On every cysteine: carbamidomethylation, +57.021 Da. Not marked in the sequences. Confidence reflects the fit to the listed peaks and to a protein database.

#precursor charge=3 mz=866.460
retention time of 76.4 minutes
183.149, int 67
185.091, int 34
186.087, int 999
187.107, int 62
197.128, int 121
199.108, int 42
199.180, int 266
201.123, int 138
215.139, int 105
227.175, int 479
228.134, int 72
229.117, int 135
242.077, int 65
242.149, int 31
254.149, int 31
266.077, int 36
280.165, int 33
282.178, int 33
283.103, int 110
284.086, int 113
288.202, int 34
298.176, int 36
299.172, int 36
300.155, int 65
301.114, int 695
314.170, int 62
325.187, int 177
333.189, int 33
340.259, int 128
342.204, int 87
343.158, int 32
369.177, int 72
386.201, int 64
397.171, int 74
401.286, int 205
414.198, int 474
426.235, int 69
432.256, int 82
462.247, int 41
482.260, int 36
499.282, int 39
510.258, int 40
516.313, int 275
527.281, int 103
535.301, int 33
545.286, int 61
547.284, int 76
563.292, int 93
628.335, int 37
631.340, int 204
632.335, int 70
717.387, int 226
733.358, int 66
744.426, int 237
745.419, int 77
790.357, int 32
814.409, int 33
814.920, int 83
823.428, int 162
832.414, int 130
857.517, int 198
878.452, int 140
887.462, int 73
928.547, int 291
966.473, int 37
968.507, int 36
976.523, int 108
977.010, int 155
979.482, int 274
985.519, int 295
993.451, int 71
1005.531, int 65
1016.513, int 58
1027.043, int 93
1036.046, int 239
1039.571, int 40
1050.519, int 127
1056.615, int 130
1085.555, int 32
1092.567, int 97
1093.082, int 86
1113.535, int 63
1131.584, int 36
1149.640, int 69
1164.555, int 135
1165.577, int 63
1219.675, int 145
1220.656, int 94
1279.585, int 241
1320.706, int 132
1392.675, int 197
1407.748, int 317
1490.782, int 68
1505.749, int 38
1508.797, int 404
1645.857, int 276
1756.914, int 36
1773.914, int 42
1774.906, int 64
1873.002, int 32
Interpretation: NADLITPVQHTSTYQALIDDLLR, probability 0.99
PTMs: none
Formula: C114H185N31O38
Calculated mass: 2596.3497 Da
Intensity explained: 73%
Bond coverage: 20 of 22
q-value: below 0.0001
From protein: Sec1-like protein (PTTT1_LOCUS5415, A0A8J9SEQ2)
Residues: 39-61
Precursor neutral mass: 2596.358 Da
Residues the ladder does not order: N1-A2, L22-R23
Peak identities: 288.202 (y2), 401.286 (y3), 516.313 (y4), 631.340 (y5), 744.426 (y6), 857.517 (y7), 928.547 (y8), 1056.615 (y9), 1219.675 (y10), 1320.706 (y11), 1407.748 (y12), 1508.797 (y13), 1645.857 (y14), 823.428 (y14^2), 1773.914 (y15), 887.462 (y15^2), 1873.002 (y16), 985.519 (y17^2), 1036.046 (y18^2), 186.087 (b2), 301.114 (b3), 414.198 (b4), 527.281 (b5), 628.335 (b6), 545.286 (b10^2), 499.282 (y4-17), 1039.571 (y9-17), 1490.782 (y13-18), 814.920 (y14-17^2), 878.452 (y15-18^2), 976.523 (y17-18^2), 977.010 (y17-17^2), 1027.043 (y18-18^2), 283.103 (b3-18), 284.086 (b3-17), 397.171 (b4-17), 510.258 (b5-17), 386.201 (a4), 197.128 (int PV), 199.108 (int TP), 199.180 (int LI-28), 201.123 (int DL-28), 215.139 (int IT), 227.175 (int LI), 228.134 (int VQ), 229.117 (int DL), 280.165 (int TPV-18), 298.176 (int TPV), 300.155 (int ADL), 325.187 (int PVQ), 342.204 (int DLI), 426.235 (int TPVQ), 462.247 (int PVQH), 563.292 (int PVQHT), 1774.906 (y15+i)

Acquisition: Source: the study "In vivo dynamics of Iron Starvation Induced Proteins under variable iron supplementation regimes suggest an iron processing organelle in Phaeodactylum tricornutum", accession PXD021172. Sampled organism(s): Phaeodactylum tricornutum. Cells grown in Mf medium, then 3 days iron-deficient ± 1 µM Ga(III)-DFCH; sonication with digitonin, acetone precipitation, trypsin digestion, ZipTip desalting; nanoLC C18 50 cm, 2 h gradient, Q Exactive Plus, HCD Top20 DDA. Sample details: material: cells. Cleavage enzyme: trypsin. Analysis was carried out on Q Exactive Plus.